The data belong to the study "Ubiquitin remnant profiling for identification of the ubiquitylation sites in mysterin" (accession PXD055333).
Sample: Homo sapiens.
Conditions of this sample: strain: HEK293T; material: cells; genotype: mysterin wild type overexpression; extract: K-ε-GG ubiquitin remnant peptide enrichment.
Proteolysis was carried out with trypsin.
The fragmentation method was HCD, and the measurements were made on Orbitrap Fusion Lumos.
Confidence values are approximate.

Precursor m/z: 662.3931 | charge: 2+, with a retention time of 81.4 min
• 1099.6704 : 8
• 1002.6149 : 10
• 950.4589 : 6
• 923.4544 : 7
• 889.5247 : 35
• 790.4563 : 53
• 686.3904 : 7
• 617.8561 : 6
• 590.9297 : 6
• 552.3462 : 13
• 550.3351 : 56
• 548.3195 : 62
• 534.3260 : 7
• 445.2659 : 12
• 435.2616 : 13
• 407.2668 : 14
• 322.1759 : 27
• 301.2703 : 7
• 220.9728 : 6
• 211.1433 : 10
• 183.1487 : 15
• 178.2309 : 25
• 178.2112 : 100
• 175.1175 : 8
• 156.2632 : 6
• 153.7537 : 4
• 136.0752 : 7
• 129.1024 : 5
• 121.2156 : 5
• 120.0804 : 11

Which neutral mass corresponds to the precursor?
(m/z − 1.00728) × 2 = 1322.772 Da.

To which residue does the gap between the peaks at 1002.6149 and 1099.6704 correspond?
Spacing 97.0555 -> proline (P), residue mass 97.0528.

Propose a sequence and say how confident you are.
[-17.0265]-QLPLVK[+114.0429]PYLR
Conf.: confident

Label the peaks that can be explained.
175.12: y1; 548.32: y4; 790.46: y5; 889.52: y6; 445.27: y6²⁺; 1002.61: y7; 1099.67: y8; 550.34: y8²⁺; 322.18: b3; 435.26: b4; 534.33: b5; 407.27: a4; 183.15: int LP-CO; 211.14: int LP; 552.35: int PLVK[+114.0429]; 136.08: immonium Y

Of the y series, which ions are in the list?
y1, y4, y5, y6, y7 and y8.